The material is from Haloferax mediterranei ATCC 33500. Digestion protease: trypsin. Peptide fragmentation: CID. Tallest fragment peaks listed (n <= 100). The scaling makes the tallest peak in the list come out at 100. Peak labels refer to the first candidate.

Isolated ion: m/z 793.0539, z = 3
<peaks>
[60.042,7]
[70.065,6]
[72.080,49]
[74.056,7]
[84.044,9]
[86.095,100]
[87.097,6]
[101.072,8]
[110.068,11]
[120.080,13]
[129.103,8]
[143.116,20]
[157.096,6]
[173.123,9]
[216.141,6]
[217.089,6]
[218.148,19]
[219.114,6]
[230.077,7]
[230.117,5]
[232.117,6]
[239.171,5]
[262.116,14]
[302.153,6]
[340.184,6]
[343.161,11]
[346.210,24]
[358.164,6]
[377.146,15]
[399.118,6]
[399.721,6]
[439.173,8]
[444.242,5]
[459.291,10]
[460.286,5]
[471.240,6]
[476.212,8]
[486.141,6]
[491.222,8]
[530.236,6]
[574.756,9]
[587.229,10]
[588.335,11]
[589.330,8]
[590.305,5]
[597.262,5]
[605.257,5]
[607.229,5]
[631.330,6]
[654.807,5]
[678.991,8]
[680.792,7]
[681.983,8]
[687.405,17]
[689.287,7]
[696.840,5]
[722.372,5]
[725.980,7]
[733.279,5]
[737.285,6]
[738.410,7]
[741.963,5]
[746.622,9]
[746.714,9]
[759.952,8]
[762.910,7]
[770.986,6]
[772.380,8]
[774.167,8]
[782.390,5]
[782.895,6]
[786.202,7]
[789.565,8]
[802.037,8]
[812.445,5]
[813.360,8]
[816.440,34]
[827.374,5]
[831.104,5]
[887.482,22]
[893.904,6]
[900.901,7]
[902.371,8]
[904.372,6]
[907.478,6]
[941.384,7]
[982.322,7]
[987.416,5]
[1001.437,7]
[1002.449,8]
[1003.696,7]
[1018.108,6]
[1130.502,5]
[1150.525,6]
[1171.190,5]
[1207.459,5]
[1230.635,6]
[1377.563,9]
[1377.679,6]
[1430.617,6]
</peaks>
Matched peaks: 218.15 y2 +AK; 346.21 y3 +Q; 459.29 y4 +L; 588.34 y5 +E; 687.41 y6 +V; 816.44 y7 +E; 887.48 y8 +A; 444.24 y8++; 587.23 b6; 902.37 b9 +SVE; 1001.44 b10 +V; 1377.56 b13 +FND; 129.10 y1-H2O; 399.72 y7-H2O++; 1130.50 b11-H2O; 143.12 a2; 343.16 int(NDL); 377.15 int(FND); 471.24 int(EVEL); 476.21 int(VFND); 72.08 imm(V); 84.04 imm(E-H2O); 86.10 imm(L/I); 101.07 imm(Q); 120.08 imm(F)
Possible identities:
- GIEDGDSVEVFNDLAEVELQAK (prob. 0.99)
Chemical formula: C102H161N25O40; Precursor error: +2.8 ppm; Backbone bonds with an ion: 11 of 21; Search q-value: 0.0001; Protein match: Respiratory nitrate reductase subunit alpha (narG, I3R9M9)